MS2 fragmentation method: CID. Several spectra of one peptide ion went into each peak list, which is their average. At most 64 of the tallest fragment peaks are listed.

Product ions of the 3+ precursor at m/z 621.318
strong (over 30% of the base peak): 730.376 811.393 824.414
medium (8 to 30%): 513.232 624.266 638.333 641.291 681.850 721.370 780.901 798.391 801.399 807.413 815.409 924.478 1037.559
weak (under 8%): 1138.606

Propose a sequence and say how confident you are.
DVSTPSHTLLGIQHDNK, firm

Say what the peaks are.
513.232 → y4
624.266 → y5-NH3
638.333 → y11(2+)
641.291 → y5
681.850 → y12(2+)
721.370 → y13-H2O(2+)
730.376 → y13(2+)
780.901 → y14(2+)
811.393 → y7
815.409 → y15-H2O(2+)
824.414 → y15(2+)
924.478 → y8
1037.559 → y9
1138.606 → y10

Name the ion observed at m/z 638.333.
The peak at m/z 638.333 is y11(2+): the last 11 residues (HTLLGIQHDNK), charge 2+.

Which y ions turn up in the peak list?
y4, y5, y7, y8, y9, y10, y11, y12, y13, y14 and y15.